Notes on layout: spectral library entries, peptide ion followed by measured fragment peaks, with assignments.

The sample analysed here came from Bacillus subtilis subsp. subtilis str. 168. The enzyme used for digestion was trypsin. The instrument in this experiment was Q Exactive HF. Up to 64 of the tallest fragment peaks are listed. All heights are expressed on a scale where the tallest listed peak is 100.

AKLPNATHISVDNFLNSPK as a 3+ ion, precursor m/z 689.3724
m/z 110.072 (12) imm. H
m/z 120.081 (6) imm. F
m/z 129.102 (100) y1-H2O
m/z 130.086 (3) y1-NH3
m/z 136.076 (21)
m/z 138.091 (4)
m/z 147.113 (7) y1
m/z 155.118 (4)
m/z 175.119 (4)
m/z 183.113 (6) b2-NH3
m/z 183.149 (3)
m/z 186.124 (4)
m/z 197.165 (6)
m/z 200.139 (57) b2
m/z 201.123 (7) IS internal
m/z 202.082 (3) NS internal
m/z 212.103 (5) PN internal
m/z 224.176 (3)
m/z 226.155 (3) y2-H2O
m/z 229.118 (3)
m/z 241.154 (3)
m/z 244.165 (16) y2
m/z 251.150 (2) HI internal
m/z 270.181 (22)
m/z 283.140 (4) PNA internal
m/z 295.213 (22) b3-H2O
m/z 296.197 (5) b3-NH3
m/z 313.223 (37) b3
m/z 331.198 (6) y3
m/z 366.177 (3)
m/z 384.189 (3) PNAT internal
m/z 403.238 (4)
m/z 417.235 (9) b8 2+
m/z 445.240 (4) y4
m/z 459.780 (4)
m/z 460.267 (5)
m/z 473.777 (4) b9 2+
m/z 493.253 (3)
m/z 517.796 (2)
m/z 521.247 (8) PNATH internal
m/z 558.325 (5) y5
m/z 585.300 (2) y16 3+
m/z 617.325 (3) y11 2+
m/z 634.331 (7) PNATHI internal
m/z 646.341 (3)
m/z 669.021 (2)
m/z 683.369 (3) precursor-H2O 3+
m/z 683.701 (5) precursor-NH3 3+
m/z 721.365 (4)
m/z 819.437 (6) y7
m/z 828.921 (3) y15 2+
m/z 832.765 (3)
m/z 833.464 (3) b8
m/z 851.959 (2)
m/z 868.442 (4) y16-H2O 2+
m/z 877.447 (42) y16 2+
m/z 877.949 (53) y16 2+ isotope
m/z 925.489 (3)
m/z 933.989 (22) y17 2+
m/z 1033.531 (3) y9
m/z 1120.563 (21) y10
m/z 1233.650 (8) y11
m/z 1370.709 (4) y12
m/z 1704.451 (2)
Est. probability: 0.99